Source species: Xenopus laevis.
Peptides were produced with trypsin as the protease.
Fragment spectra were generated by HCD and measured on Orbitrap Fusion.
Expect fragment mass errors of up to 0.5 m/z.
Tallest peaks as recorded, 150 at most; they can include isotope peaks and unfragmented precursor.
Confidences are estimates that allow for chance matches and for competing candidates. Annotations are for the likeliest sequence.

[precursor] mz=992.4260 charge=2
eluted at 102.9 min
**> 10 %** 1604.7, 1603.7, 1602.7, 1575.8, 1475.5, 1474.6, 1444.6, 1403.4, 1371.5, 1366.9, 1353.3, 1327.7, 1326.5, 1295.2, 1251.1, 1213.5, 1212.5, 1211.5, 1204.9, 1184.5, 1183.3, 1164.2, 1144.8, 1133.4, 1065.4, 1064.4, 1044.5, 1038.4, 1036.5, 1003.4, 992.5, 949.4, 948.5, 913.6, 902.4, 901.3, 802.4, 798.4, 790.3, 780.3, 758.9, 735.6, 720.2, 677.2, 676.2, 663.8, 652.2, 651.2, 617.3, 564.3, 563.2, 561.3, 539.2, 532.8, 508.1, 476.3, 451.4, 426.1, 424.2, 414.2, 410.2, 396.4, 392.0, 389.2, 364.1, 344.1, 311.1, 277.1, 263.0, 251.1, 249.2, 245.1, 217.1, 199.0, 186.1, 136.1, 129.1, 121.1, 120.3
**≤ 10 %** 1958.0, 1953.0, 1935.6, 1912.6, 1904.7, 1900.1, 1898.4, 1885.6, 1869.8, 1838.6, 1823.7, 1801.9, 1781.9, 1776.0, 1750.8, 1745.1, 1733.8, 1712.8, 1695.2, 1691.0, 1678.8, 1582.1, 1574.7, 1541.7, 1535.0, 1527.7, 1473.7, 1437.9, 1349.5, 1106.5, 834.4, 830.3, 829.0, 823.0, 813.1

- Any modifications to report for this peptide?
  No, nothing to report.

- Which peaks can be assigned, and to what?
  217.1 y2-H2O, 676.2 b5, 136.1 immonium Y, 251.1 b2, 1064.4 b8, 1326.5 b10, 901.3 b7, 414.2 b3, 532.8 b8 2+, 120.3 immonium F, 677.2 b5 M+1, 1327.7 b10 M+1, 1065.4 b8 M+1, 1211.5 y9 or b9, 1602.7 b12, 902.4 b7 M+1, 364.1 y3-H2O, 1603.7 b12 M+1, 663.8 b10 2+, 1036.5 a8, 451.4 b7 2+, 561.3 b4, 1473.7 b11, 1574.7 a12, 1733.8 y13

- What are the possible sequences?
  IHYFDPQYFDFEFES [high, 99%]

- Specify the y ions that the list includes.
  y13.